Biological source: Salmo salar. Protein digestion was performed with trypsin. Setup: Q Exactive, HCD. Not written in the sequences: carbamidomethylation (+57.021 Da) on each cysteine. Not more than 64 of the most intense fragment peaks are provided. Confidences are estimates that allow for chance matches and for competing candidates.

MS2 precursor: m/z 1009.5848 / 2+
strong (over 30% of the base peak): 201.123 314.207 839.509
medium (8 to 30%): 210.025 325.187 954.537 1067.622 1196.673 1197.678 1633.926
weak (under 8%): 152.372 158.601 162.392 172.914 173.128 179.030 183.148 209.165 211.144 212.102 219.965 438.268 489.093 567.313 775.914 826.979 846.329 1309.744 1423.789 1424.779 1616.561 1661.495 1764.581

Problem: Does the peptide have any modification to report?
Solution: No modification to report.

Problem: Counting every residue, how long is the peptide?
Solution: Length: 18 residues.

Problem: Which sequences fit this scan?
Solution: SLLAPLNLEIDPNIQIVR
Assignment confidence: 0.99

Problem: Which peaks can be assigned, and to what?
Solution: y7 = 839.509 | y8 = 954.537 | y9 = 1067.622 | y10 = 1196.673 | y11 = 1309.744 | y12 = 1423.789 | y14 = 1633.926 | b2 = 201.123 | b3 = 314.207 | a2 = 173.128 | PL-28 internal = 183.148 | PL internal = 211.144 | PN internal = 212.102 | PLN internal = 325.187 | PLNL internal = 438.268 | PLNLE internal = 567.313 | y10 13C = 1197.678

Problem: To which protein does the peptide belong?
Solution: Keratin, type II cytoskeletal 8 (K2C8, B5X320), residues 105 to 122.

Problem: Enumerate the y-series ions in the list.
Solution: y7, y8, y9, y10, y11, y12 and y14.